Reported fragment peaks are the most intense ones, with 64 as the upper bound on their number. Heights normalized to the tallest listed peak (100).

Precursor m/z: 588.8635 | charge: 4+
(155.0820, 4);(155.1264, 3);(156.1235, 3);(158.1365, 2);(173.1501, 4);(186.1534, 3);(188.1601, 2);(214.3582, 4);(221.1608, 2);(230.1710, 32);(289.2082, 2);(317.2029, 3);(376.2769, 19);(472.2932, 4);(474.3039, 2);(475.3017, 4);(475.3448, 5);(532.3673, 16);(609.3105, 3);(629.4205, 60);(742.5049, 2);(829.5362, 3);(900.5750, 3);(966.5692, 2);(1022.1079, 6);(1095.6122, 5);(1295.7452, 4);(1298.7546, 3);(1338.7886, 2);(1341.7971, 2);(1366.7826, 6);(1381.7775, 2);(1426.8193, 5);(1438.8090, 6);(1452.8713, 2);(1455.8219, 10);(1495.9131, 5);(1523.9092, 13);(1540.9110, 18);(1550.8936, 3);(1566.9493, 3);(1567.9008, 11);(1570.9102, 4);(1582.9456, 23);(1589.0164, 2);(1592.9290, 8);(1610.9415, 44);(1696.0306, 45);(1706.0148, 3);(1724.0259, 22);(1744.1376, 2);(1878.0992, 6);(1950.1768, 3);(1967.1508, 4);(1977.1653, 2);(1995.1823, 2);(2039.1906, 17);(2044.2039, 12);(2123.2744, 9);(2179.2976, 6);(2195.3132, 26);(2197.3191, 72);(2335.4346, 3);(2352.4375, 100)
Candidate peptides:
1. (tmt)-SYEK(tmt)EK(tmt)ASLPGVK(tmt) | 99%
Intensity explained: 61%
Bonds covered: 11 of 12
Source protein: Elongation factor 1-beta (EEF1B2, P24534)
Order not shown by the fragments: Y2-E3
Annotation: 230.17 whole tag; 289.21 a1; 317.20 b1; 376.28 y1; 475.34 y2; 532.37 y3; 609.31 b3; 629.42 y4; 742.50 y5; 829.54 y6; 900.58 y7; 966.57 b4; 1095.61 b5; 1452.87 b6; 1495.91 a7; 1523.91 b7; 1582.95 a8; 1592.93 b8-H2O; 1610.94 b8; 1696.03 a9; 1706.01 b9-H2O; 1724.03 b9; 1744.14 y10; 1878.10 b11; 1977.17 b12; 2352.44 prec

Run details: The material is from Homo sapiens. Sample details: strain: iPSC line with NKX2-1 GFP and SFTPC tdTomato reporters; material: iPSC-derived alveolar epithelial type 2 cells; genotype: doxycycline-inducible KRAS G12D in AAVS1; extract: whole proteome; tmt mix: doxycycline vs vehicle. Proteolytic enzyme: trypsin. Instrument of acquisition: Q Exactive HF-X. These are deconvoluted peaks, so an ion of higher charge, the precursor included, can appear at its 1+ m/z.